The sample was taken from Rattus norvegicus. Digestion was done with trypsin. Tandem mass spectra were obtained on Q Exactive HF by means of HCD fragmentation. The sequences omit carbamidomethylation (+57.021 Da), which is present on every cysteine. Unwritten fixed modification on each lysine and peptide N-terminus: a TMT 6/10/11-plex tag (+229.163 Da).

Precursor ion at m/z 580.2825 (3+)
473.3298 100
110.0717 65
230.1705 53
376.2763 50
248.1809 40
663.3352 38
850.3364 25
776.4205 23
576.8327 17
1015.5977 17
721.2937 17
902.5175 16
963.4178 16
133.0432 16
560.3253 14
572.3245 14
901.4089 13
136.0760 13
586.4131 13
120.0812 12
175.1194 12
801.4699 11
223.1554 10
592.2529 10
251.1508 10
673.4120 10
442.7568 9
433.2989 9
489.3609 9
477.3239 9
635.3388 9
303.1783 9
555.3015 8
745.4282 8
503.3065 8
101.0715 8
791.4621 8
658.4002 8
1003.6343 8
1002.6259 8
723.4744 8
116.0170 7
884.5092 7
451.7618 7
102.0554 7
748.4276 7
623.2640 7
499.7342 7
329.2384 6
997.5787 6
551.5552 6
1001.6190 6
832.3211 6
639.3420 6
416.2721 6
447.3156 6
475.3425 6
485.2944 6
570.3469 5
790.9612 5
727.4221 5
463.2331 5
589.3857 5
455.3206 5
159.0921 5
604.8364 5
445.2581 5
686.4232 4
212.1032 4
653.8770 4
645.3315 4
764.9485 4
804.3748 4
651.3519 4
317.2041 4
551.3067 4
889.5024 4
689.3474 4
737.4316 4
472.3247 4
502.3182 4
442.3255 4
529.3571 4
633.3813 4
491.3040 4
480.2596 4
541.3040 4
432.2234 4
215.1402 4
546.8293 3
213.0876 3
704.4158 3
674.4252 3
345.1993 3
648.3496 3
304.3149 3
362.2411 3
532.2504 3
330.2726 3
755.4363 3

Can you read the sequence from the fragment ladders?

The precursor ion (m/z 580.2825, charge 3+) has a neutral mass of 1737.826 Da.

y series, reading in from the C-terminus, initial value water plus a proton (19.018):
y1 175.1194: +156.1016 = R
y2 303.1783: +128.0589 = Q
y3 432.2234: +129.0451 = E
y4 592.2529: +160.0295 = C(+57.02)
y5 721.2937: +129.0408 = E
y6 850.3364: +129.0427 = E
y7 963.4178: +113.0814 = L/I
Mass difference, last y ion to MH+: 775.42 = a stretch that the mass alone does not identify

For the b series, read from the N-terminus and start from a proton (1.007):
b1 317.2041: +316.1968 = S with the terminal +229.16
b2 416.2721: +99.0680 = V
b3 503.3065: +87.0344 = S
b4 663.3352: +160.0287 = C(+57.02)
b5 776.4205: +113.0853 = L/I
b6 889.5024: +113.0819 = L/I

We match the spectrum to SVSCILEECEQR, calculated mass 1737.823 Da. The mass differences alone cannot distinguish L from I.

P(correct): 99%
Ions assigned:
- imm(Q), 101.0715
- imm(E), 102.0554
- imm(C(cam)), 133.0432
- y1, 175.1194
- tag ion, 230.1705
- y2, 303.1783
- b1, 317.2041
- b2, 416.2721
- y3, 432.2234
- b3-H2O, 485.2944
- b3, 503.3065
- y4, 592.2529
- a4, 635.3388
- b4-H2O, 645.3315
- b4, 663.3352
- y5, 721.2937
- a5, 748.4276
- b5, 776.4205
- y6-H2O, 832.3211
- y6, 850.3364
- b6, 889.5024
- y7, 963.4178